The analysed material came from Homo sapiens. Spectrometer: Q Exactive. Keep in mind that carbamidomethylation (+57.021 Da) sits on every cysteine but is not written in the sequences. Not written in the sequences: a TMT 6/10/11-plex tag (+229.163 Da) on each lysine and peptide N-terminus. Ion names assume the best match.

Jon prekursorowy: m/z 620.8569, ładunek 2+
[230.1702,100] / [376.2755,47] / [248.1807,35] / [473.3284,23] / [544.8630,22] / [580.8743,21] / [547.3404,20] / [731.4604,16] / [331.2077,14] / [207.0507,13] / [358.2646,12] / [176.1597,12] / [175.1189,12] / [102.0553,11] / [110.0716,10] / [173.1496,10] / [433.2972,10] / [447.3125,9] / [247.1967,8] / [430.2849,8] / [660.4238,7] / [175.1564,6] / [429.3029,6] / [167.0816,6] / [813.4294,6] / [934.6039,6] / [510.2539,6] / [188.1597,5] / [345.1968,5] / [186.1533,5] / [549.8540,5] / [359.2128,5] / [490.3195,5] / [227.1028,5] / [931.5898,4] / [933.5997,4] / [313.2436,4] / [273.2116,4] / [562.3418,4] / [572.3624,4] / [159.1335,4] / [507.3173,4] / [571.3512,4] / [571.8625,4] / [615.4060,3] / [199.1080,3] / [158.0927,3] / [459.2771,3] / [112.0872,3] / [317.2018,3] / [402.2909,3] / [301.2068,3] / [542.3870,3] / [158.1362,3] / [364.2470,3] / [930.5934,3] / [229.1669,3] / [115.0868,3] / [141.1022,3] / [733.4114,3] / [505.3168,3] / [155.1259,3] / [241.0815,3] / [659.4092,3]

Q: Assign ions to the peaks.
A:
376.2755	y1 +K
433.2972	y2 +G
490.3195	y3 +G
547.3404	y4 +G
660.4238	y5 +L
731.4604	y6 +A
510.2539	b2 +VT[Phospho]
358.2646	y1-H2O
571.8625	precursor-H3PO4++
230.1702	tag ion
572.3624	precursor-H3PO4++ M+1

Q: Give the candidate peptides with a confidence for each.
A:
* VT[Phospho]ALGGGK (confident, 99%)

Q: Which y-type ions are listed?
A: y1, y2, y3, y4, y5 and y6.